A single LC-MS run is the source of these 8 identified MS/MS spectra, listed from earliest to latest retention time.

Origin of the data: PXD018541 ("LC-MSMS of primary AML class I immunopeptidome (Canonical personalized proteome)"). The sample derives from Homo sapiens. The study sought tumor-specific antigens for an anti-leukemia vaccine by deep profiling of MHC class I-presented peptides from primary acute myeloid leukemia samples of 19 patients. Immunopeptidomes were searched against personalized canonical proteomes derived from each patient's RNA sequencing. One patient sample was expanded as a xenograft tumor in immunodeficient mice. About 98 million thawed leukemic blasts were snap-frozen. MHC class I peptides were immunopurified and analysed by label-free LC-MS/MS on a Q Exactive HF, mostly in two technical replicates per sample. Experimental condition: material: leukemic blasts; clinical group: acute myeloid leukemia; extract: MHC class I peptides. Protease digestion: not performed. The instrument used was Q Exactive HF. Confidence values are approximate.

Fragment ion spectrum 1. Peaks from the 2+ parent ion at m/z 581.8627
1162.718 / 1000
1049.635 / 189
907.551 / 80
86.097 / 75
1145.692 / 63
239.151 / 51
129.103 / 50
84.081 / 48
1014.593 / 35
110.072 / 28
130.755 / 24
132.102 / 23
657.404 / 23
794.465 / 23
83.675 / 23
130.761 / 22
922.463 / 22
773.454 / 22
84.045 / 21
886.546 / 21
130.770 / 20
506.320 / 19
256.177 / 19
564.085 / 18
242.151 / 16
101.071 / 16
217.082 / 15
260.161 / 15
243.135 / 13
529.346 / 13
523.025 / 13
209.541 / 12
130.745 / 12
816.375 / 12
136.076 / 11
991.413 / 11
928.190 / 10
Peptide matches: {"VRLHQRLQL": "99%"}
Chemical formula: C51H91N19O12
Calculated mass: 1161.7095 Da
Matched intensity: 72%
Fragment annotation:
1162.718 / 1000 <parent>
1049.635 / 189 <?>
907.551 / 80 <y7>
86.097 / 75 <imm L/I>
1145.692 / 63 <?>
239.151 / 51 <b2-NH3>
129.103 / 50 <?>
84.081 / 48 <?>
1014.593 / 35 <b8-NH3>
110.072 / 28 <imm H>
130.755 / 24 <?>
132.102 / 23 <y1>
657.404 / 23 <y5>
794.465 / 23 <y6>
83.675 / 23 <?>
130.761 / 22 <?>
922.463 / 22 <?>
773.454 / 22 <b6-NH3>
84.045 / 21 <imm Q-NH3>
886.546 / 21 <b7-NH3>
130.770 / 20 <?>
506.320 / 19 <b4>
256.177 / 19 <b2>
564.085 / 18 <?>
242.151 / 16 <y2-H2O>
101.071 / 16 <imm Q>
217.082 / 15 <?>
260.161 / 15 <y2>
243.135 / 13 <y2-NH3>
529.346 / 13 <y4>
523.025 / 13 <?>
209.541 / 12 <?>
130.745 / 12 <?>
816.375 / 12 <?>
136.076 / 11 <?>
991.413 / 11 <?>
928.190 / 10 <?>

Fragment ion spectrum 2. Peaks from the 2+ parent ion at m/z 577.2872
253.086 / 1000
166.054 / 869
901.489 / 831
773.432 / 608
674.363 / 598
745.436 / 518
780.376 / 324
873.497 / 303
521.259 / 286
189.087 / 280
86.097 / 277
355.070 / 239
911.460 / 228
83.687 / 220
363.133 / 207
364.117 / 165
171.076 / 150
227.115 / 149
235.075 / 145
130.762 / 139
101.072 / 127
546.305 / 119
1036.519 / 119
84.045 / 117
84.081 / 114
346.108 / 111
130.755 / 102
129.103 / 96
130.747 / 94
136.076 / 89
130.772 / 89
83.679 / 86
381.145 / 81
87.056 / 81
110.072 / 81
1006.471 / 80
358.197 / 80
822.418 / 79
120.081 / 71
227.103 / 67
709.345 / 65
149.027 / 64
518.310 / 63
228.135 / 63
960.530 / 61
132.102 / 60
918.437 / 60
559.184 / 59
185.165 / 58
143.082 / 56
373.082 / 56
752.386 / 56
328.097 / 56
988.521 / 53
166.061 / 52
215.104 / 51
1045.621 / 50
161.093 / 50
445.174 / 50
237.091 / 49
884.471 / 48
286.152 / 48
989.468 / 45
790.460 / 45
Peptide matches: {"ERFLQVQSM[Oxidation]": "98%"}
Chemical formula: C49H80N14O16S
Calculated mass: 1152.5597 Da
Matched intensity: 62%
From protein: Dedicator of cytokinesis protein 2 (DOCK2, Q92608)
Residues: 112-120
Fragment annotation:
253.086 / 1000 <y2>
166.054 / 869 <y1>
901.489 / 831 <b7>
773.432 / 608 <b6>
674.363 / 598 <b5>
745.436 / 518 <a6>
780.376 / 324 <?>
873.497 / 303 <a7>
521.259 / 286 <?>
189.087 / 280 <y2-CH4SO>
86.097 / 277 <imm L/I>
355.070 / 239 <?>
911.460 / 228 <?>
83.687 / 220 <?>
363.133 / 207 <y3-H2O>
364.117 / 165 <y3-NH3>
171.076 / 150 <?>
227.115 / 149 <?>
235.075 / 145 <y2-H2O>
130.762 / 139 <?>
101.072 / 127 <imm Q>
546.305 / 119 <b4>
1036.519 / 119 <?>
84.045 / 117 <imm E-H2O>
84.081 / 114 <?>
346.108 / 111 <?>
130.755 / 102 <?>
129.103 / 96 <?>
130.747 / 94 <?>
136.076 / 89 <?>
130.772 / 89 <?>
83.679 / 86 <?>
381.145 / 81 <y3>
87.056 / 81 <?>
110.072 / 81 <?>
1006.471 / 80 <?>
358.197 / 80 <?>
822.418 / 79 <?>
120.081 / 71 <imm F>
227.103 / 67 <?>
709.345 / 65 <?>
149.027 / 64 <?>
518.310 / 63 <a4>
228.135 / 63 <QV internal>
960.530 / 61 <a8>
132.102 / 60 <?>
918.437 / 60 <?>
559.184 / 59 <?>
185.165 / 58 <?>
143.082 / 56 <?>
373.082 / 56 <?>
752.386 / 56 <?>
328.097 / 56 <?>
988.521 / 53 <b8>
166.061 / 52 <?>
215.104 / 51 <?>
1045.621 / 50 <?>
161.093 / 50 <?>
445.174 / 50 <?>
237.091 / 49 <?>
884.471 / 48 <b7-NH3>
286.152 / 48 <b2>
989.468 / 45 <?>
790.460 / 45 <?>

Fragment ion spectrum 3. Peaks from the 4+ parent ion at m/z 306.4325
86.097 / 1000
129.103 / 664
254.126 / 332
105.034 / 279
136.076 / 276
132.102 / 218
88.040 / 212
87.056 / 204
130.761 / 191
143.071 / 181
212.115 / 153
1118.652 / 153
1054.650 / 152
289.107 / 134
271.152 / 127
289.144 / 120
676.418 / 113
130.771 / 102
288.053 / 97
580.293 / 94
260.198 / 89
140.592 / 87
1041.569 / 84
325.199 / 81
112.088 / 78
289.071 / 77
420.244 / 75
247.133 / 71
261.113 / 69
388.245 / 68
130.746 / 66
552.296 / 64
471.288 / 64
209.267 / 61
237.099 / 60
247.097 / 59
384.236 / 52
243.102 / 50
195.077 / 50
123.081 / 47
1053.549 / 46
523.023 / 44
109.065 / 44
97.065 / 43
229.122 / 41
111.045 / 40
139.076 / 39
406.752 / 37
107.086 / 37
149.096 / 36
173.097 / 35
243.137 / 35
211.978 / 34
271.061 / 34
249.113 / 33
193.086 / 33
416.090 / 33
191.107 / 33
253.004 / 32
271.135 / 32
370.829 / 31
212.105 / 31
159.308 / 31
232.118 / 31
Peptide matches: {"NRIYRM[Oxidation]IKL": "99%"}
Chemical formula: C54H95N17O13S
Calculated mass: 1221.7016 Da
Matched intensity: 39%
Fragment annotation:
86.097 / 1000 <imm L/I>
129.103 / 664 <?>
254.126 / 332 <b2-NH3>
105.034 / 279 <?>
136.076 / 276 <imm Y>
132.102 / 218 <y1>
88.040 / 212 <?>
87.056 / 204 <a1>
130.761 / 191 <?>
143.071 / 181 <?>
212.115 / 153 <?>
1118.652 / 153 <?>
1054.650 / 152 <?>
289.107 / 134 <?>
271.152 / 127 <b2>
289.144 / 120 <?>
676.418 / 113 <y5>
130.771 / 102 <?>
288.053 / 97 <?>
580.293 / 94 <IYRM[Oxidation] internal>
260.198 / 89 <y2>
140.592 / 87 <?>
1041.569 / 84 <?>
325.199 / 81 <?>
112.088 / 78 <imm R-NH3>
289.071 / 77 <?>
420.244 / 75 <y6++>
247.133 / 71 <?>
261.113 / 69 <?>
388.245 / 68 <y6-CH4SO++>
130.746 / 66 <?>
552.296 / 64 <?>
471.288 / 64 <?>
209.267 / 61 <?>
237.099 / 60 <?>
247.097 / 59 <?>
384.236 / 52 <b3>
243.102 / 50 <?>
195.077 / 50 <?>
123.081 / 47 <?>
1053.549 / 46 <?>
523.023 / 44 <?>
109.065 / 44 <?>
97.065 / 43 <?>
229.122 / 41 <?>
111.045 / 40 <?>
139.076 / 39 <?>
406.752 / 37 <?>
107.086 / 37 <?>
149.096 / 36 <?>
173.097 / 35 <?>
243.137 / 35 <?>
211.978 / 34 <?>
271.061 / 34 <?>
249.113 / 33 <?>
193.086 / 33 <?>
416.090 / 33 <?>
191.107 / 33 <?>
253.004 / 32 <?>
271.135 / 32 <?>
370.829 / 31 <?>
212.105 / 31 <?>
159.308 / 31 <?>
232.118 / 31 <?>

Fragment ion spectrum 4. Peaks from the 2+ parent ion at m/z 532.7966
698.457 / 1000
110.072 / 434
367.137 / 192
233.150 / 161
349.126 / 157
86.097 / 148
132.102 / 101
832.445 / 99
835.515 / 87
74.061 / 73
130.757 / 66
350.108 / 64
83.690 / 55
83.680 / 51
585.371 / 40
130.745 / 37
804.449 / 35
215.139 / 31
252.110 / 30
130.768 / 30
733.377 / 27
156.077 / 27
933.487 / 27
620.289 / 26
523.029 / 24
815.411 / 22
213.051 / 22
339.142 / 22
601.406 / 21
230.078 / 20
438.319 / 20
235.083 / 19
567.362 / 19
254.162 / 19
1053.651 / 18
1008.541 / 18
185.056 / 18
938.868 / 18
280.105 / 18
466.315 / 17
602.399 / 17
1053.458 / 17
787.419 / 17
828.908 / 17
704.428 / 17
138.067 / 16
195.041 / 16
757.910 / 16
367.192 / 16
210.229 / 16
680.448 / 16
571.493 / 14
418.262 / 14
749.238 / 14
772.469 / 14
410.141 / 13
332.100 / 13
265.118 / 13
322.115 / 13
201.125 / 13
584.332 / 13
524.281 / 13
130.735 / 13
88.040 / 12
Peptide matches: {"DNHPRLVTL": "99%"}
Chemical formula: C46H77N15O14
Calculated mass: 1063.5774 Da
Matched intensity: 80%
From protein: Hematopoietic prostaglandin D synthase (HPGDS, O60760)
Residues: 169-177
Fragment annotation:
698.457 / 1000 <y6>
110.072 / 434 <imm H>
367.137 / 192 <b3>
233.150 / 161 <y2>
349.126 / 157 <b3-H2O>
86.097 / 148 <imm L/I>
132.102 / 101 <y1>
832.445 / 99 <b7>
835.515 / 87 <y7>
74.061 / 73 <imm T>
130.757 / 66 <?>
350.108 / 64 <b3-NH3>
83.690 / 55 <?>
83.680 / 51 <?>
585.371 / 40 <?>
130.745 / 37 <?>
804.449 / 35 <a7>
215.139 / 31 <y2-H2O>
252.110 / 30 <NH internal>
130.768 / 30 <?>
733.377 / 27 <b6>
156.077 / 27 <?>
933.487 / 27 <b8>
620.289 / 26 <b5>
523.029 / 24 <?>
815.411 / 22 <b7-NH3>
213.051 / 22 <b2-NH3>
339.142 / 22 <a3>
601.406 / 21 <y5>
230.078 / 20 <b2>
438.319 / 20 <?>
235.083 / 19 <?>
567.362 / 19 <PRLVT internal>
254.162 / 19 <PR internal>
1053.651 / 18 <?>
1008.541 / 18 <?>
185.056 / 18 <?>
938.868 / 18 <?>
280.105 / 18 <?>
466.315 / 17 <PRLV internal>
602.399 / 17 <?>
1053.458 / 17 <?>
787.419 / 17 <?>
828.908 / 17 <?>
704.428 / 17 <?>
138.067 / 16 <?>
195.041 / 16 <?>
757.910 / 16 <?>
367.192 / 16 <b6++>
210.229 / 16 <?>
680.448 / 16 <y6-H2O>
571.493 / 14 <?>
418.262 / 14 <y7++>
749.238 / 14 <?>
772.469 / 14 <?>
410.141 / 13 <?>
332.100 / 13 <?>
265.118 / 13 <?>
322.115 / 13 <?>
201.125 / 13 <VT internal>
584.332 / 13 <?>
524.281 / 13 <parent-NH3++>
130.735 / 13 <?>
88.040 / 12 <a1>

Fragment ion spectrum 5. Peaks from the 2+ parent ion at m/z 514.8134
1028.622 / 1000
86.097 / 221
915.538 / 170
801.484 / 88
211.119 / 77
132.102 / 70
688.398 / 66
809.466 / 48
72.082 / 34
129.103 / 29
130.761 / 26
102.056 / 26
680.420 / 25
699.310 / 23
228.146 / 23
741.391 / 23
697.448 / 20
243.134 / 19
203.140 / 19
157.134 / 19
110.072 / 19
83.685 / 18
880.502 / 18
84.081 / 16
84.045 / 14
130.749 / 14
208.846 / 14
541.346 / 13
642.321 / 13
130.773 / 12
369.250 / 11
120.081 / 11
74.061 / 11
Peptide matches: {"ARISLREAL": "99%"}
Chemical formula: C44H81N15O13
Calculated mass: 1027.6138 Da
Matched intensity: 78%
From protein: DnaJ homolog subfamily B member 1 (DNAJB1, P25685)
Residues: 258-266
Fragment annotation:
1028.622 / 1000 <parent>
86.097 / 221 <imm L/I>
915.538 / 170 <?>
801.484 / 88 <y7>
211.119 / 77 <b2-NH3>
132.102 / 70 <y1>
688.398 / 66 <y6>
809.466 / 48 <b7-NH3>
72.082 / 34 <?>
129.103 / 29 <?>
130.761 / 26 <?>
102.056 / 26 <imm E>
680.420 / 25 <b6-NH3>
699.310 / 23 <?>
228.146 / 23 <b2>
741.391 / 23 <?>
697.448 / 20 <b6>
243.134 / 19 <?>
203.140 / 19 <y2>
157.134 / 19 <?>
110.072 / 19 <?>
83.685 / 18 <?>
880.502 / 18 <b8-NH3>
84.081 / 16 <?>
84.045 / 14 <imm E-H2O>
130.749 / 14 <?>
208.846 / 14 <?>
541.346 / 13 <b5>
642.321 / 13 <?>
130.773 / 12 <?>
369.250 / 11 <?>
120.081 / 11 <?>
74.061 / 11 <?>

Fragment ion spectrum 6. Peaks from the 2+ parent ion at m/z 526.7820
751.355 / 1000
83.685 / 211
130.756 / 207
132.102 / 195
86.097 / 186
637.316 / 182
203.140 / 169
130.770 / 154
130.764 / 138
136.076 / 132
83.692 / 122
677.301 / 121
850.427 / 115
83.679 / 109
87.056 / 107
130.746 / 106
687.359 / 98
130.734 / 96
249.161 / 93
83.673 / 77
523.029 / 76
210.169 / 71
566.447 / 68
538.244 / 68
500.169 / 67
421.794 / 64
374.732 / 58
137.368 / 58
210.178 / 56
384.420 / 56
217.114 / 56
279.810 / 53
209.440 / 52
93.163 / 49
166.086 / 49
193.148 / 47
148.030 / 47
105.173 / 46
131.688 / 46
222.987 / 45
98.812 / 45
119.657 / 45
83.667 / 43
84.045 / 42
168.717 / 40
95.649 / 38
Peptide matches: {"M[Oxidation]RYAVNVAL": "99%"}
Chemical formula: C46H77N13O13S
Calculated mass: 1051.5485 Da
Matched intensity: 45%
From protein: Fanconi anemia group I protein (FANCI, Q9NVI1)
Residues: 839-847
Fragment annotation:
751.355 / 1000 <b6>
83.685 / 211 <?>
130.756 / 207 <?>
132.102 / 195 <y1>
86.097 / 186 <imm L/I>
637.316 / 182 <b5>
203.140 / 169 <y2>
130.770 / 154 <?>
130.764 / 138 <?>
136.076 / 132 <imm Y>
83.692 / 122 <?>
677.301 / 121 <?>
850.427 / 115 <b7>
83.679 / 109 <?>
87.056 / 107 <imm N>
130.746 / 106 <?>
687.359 / 98 <b6-CH4SO>
130.734 / 96 <?>
249.161 / 93 <?>
83.673 / 77 <?>
523.029 / 76 <?>
210.169 / 71 <?>
566.447 / 68 <?>
538.244 / 68 <b4>
500.169 / 67 <?>
421.794 / 64 <?>
374.732 / 58 <?>
137.368 / 58 <?>
210.178 / 56 <?>
384.420 / 56 <?>
217.114 / 56 <?>
279.810 / 53 <?>
209.440 / 52 <?>
93.163 / 49 <?>
166.086 / 49 <?>
193.148 / 47 <?>
148.030 / 47 <?>
105.173 / 46 <?>
131.688 / 46 <?>
222.987 / 45 <?>
98.812 / 45 <?>
119.657 / 45 <?>
83.667 / 43 <?>
84.045 / 42 <?>
168.717 / 40 <?>
95.649 / 38 <?>

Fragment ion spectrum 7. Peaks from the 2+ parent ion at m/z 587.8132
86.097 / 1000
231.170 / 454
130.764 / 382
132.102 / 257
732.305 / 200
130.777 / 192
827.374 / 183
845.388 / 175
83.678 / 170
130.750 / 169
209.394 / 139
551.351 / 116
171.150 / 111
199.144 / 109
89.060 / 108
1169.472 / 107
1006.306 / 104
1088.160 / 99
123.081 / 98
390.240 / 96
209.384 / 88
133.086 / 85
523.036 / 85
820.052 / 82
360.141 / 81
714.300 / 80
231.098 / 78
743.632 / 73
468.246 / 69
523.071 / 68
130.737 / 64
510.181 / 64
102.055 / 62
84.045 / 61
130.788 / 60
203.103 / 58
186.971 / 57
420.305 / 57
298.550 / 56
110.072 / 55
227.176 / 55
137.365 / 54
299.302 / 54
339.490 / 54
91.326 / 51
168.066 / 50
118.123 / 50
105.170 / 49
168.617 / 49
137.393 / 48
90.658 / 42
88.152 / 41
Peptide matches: {"TEESVEGIVVL": "99%"}
Chemical formula: C51H87N11O20
Calculated mass: 1173.6129 Da
Matched intensity: 47%
From protein: Telomere-associated protein RIF1 (RIF1, Q5UIP0)
Residues: 1314-1324
Fragment annotation:
86.097 / 1000 <imm L/I>
231.170 / 454 <y2>
130.764 / 382 <?>
132.102 / 257 <y1>
732.305 / 200 <b7>
130.777 / 192 <?>
827.374 / 183 <b8-H2O>
845.388 / 175 <b8>
83.678 / 170 <?>
130.750 / 169 <?>
209.394 / 139 <?>
551.351 / 116 <?>
171.150 / 111 <VV-CO internal>
199.144 / 109 <VV internal>
89.060 / 108 <?>
1169.472 / 107 <?>
1006.306 / 104 <?>
1088.160 / 99 <?>
123.081 / 98 <?>
390.240 / 96 <?>
209.384 / 88 <?>
133.086 / 85 <?>
523.036 / 85 <?>
820.052 / 82 <?>
360.141 / 81 <b3>
714.300 / 80 <b7-H2O>
231.098 / 78 <b2>
743.632 / 73 <?>
468.246 / 69 <?>
523.071 / 68 <?>
130.737 / 64 <?>
510.181 / 64 <?>
102.055 / 62 <imm E>
84.045 / 61 <imm E-H2O>
130.788 / 60 <?>
203.103 / 58 <a2>
186.971 / 57 <?>
420.305 / 57 <?>
298.550 / 56 <?>
110.072 / 55 <?>
227.176 / 55 <?>
137.365 / 54 <?>
299.302 / 54 <?>
339.490 / 54 <?>
91.326 / 51 <?>
168.066 / 50 <?>
118.123 / 50 <?>
105.170 / 49 <?>
168.617 / 49 <?>
137.393 / 48 <?>
90.658 / 42 <?>
88.152 / 41 <?>

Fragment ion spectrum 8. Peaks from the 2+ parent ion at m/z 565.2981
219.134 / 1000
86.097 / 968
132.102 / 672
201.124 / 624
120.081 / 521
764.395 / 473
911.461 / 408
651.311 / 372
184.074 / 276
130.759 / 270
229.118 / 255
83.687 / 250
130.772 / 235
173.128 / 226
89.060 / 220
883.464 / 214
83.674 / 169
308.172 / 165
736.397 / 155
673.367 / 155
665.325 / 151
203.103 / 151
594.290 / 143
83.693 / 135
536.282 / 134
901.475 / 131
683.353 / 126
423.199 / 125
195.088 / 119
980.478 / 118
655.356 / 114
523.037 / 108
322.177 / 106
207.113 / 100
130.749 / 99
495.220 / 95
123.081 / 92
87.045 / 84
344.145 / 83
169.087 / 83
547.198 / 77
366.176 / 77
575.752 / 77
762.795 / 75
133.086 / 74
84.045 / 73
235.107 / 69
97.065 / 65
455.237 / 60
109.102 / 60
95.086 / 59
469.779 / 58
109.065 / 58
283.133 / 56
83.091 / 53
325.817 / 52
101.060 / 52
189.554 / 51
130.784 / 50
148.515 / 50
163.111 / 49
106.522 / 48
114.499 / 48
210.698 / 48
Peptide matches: {"VEDIHGLFSL": "99%"}
Chemical formula: C52H80N12O16
Calculated mass: 1128.5815 Da
Matched intensity: 64%
From protein: Eukaryotic translation initiation factor 3 subunit A (EIF3A, Q14152)
Residues: 253-262
Fragment annotation:
219.134 / 1000 <y2>
86.097 / 968 <imm L/I>
132.102 / 672 <y1>
201.124 / 624 <a2>
120.081 / 521 <imm F>
764.395 / 473 <b7>
911.461 / 408 <b8>
651.311 / 372 <b6>
184.074 / 276 <?>
130.759 / 270 <?>
229.118 / 255 <b2>
83.687 / 250 <?>
130.772 / 235 <?>
173.128 / 226 <?>
89.060 / 220 <?>
883.464 / 214 <y8-H2O>
83.674 / 169 <?>
308.172 / 165 <IHG internal>
736.397 / 155 <a7>
673.367 / 155 <y6>
665.325 / 151 <?>
203.103 / 151 <?>
594.290 / 143 <b5>
83.693 / 135 <?>
536.282 / 134 <?>
901.475 / 131 <y8>
683.353 / 126 <?>
423.199 / 125 <DIHG internal>
195.088 / 119 <HG internal>
980.478 / 118 <b9-H2O>
655.356 / 114 <y6-H2O>
523.037 / 108 <?>
322.177 / 106 <?>
207.113 / 100 <FS-CO internal>
130.749 / 99 <?>
495.220 / 95 <EDIH internal>
123.081 / 92 <?>
87.045 / 84 <?>
344.145 / 83 <b3>
169.087 / 83 <?>
547.198 / 77 <?>
366.176 / 77 <DIH internal>
575.752 / 77 <?>
762.795 / 75 <?>
133.086 / 74 <?>
84.045 / 73 <imm E-H2O>
235.107 / 69 <FS internal>
97.065 / 65 <?>
455.237 / 60 <?>
109.102 / 60 <?>
95.086 / 59 <?>
469.779 / 58 <?>
109.065 / 58 <?>
283.133 / 56 <?>
83.091 / 53 <?>
325.817 / 52 <?>
101.060 / 52 <?>
189.554 / 51 <?>
130.784 / 50 <?>
148.515 / 50 <?>
163.111 / 49 <?>
106.522 / 48 <?>
114.499 / 48 <?>
210.698 / 48 <?>